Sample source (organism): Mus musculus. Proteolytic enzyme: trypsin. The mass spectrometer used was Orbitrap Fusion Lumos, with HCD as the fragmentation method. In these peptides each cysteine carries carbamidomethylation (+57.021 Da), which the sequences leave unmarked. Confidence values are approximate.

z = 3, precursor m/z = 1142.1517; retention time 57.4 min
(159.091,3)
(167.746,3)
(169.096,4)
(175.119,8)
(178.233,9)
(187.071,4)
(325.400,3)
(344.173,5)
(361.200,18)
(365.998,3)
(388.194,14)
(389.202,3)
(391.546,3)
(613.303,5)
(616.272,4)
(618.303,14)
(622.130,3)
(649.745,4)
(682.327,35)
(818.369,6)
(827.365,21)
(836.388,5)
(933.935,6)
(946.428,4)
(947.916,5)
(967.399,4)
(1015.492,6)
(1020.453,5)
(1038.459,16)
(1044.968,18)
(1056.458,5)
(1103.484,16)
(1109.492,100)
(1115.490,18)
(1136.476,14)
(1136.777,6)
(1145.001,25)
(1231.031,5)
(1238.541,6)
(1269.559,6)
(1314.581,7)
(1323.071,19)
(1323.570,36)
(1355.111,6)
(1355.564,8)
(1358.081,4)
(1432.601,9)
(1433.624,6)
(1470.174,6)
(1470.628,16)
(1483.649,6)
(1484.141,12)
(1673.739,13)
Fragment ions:
- 175.12: y1
- 361.20: y2
- 618.30: y5
- 818.37: y7
- 946.43: y8
- 1109.49: y9
- 1432.60: y11
- 1673.74: y14
- 1044.97: y18 2+
- 1145.00: y20 2+
- 1231.03: y22 2+
- 1323.07: y24 2+
- 388.19: b4
- 613.30: b6
- 344.17: y2-NH3
- 1314.58: y24-NH3 2+
- 682.33: b7-H3PO4
- 1038.46: b11-H3PO4
- 1238.54: b13-H3PO4
- 827.37: b17-H3PO4 2+
- 1483.65: b29-H3PO4 2+
- 1136.48: precursor-NH3 3+
- 187.07: internal DA
- 159.09: imm W
- 1323.57: y24 2+ isotope
- 1484.14: b29-H3PO4 2+ isotope
Putative peptide: SGSRPQS[Phospho]PSGDAESRGDAAVYCYQAEAGEWR
Certainty: 90%
Mods: phosphorylation on S7
Molecular formula: C138H207N44O55PS
Precursor mass error: +3.5 ppm
Intensity explained: 71%
Cleavages seen: 14 of 30
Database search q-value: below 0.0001
From protein: Kelch repeat and BTB domain-containing protein 11 (Kbtbd11, Q8BNW9)
Protein positions: 314-344
Neutral mass: 3423.433 Da
Order taken from the database: S1-R4, P5-Q6, P8-S9, G10-D11, A12-E13, S14-D17, A18-V20, Y21-C22, A25-E26, A27-E29